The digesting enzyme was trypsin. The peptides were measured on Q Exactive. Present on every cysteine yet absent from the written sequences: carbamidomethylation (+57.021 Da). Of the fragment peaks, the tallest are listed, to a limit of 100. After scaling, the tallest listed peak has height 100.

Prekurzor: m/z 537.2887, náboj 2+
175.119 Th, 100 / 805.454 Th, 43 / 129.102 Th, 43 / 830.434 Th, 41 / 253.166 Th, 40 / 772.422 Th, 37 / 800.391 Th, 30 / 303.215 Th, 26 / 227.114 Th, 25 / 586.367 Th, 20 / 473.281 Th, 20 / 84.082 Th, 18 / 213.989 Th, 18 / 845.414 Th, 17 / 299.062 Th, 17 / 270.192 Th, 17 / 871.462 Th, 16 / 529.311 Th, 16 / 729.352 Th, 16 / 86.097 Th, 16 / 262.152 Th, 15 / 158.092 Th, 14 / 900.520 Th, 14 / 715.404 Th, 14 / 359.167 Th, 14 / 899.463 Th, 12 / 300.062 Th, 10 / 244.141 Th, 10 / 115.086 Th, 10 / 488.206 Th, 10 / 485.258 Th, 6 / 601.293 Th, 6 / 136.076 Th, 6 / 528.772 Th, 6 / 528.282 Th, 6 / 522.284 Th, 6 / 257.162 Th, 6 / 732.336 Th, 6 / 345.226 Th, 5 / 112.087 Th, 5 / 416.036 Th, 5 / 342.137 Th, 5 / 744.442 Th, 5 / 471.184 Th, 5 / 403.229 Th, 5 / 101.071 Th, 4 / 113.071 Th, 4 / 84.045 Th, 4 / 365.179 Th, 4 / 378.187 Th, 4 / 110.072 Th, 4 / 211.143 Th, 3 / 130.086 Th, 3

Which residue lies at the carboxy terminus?
Residue: arginine (R).

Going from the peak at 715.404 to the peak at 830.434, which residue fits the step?
The gap comes to 115.030. The residue that fits is aspartate (D), residue mass 115.027.

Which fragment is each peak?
{"84.05": "immonium E-H2O", "86.10": "immonium L/I", "101.07": "immonium Q", "112.09": "immonium R-NH3", "158.09": "y1-NH3", "175.12": "y1", "227.11": "b2-NH3", "244.14": "b2", "257.16": "y2-NH3", "342.14": "b3-NH3", "345.23": "y3", "359.17": "b3", "365.18": "b6^2+", "471.18": "b4-NH3", "473.28": "y4", "485.26": "y8-NH3^2+", "488.21": "b4", "528.28": "parent-H2O^2+", "528.77": "parent-NH3^2+", "586.37": "y5", "601.29": "b5", "715.40": "y6", "729.35": "b6", "800.39": "b7", "830.43": "y7", "871.46": "a8", "899.46": "b8"}

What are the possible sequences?
SRDEIQAVR
P(correct): 99%

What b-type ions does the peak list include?
b2, b3, b4, b5, b6, b7 and b8.

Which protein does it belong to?
pyruvate dehydrogenase (acetyl-transferring) (DPMN_043277, A0A9D4HXP1), residues 199 to 207.

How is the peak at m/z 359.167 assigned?
The ion b3 accounts for m/z 359.167: the first 3 residues (SRD), charge 1+.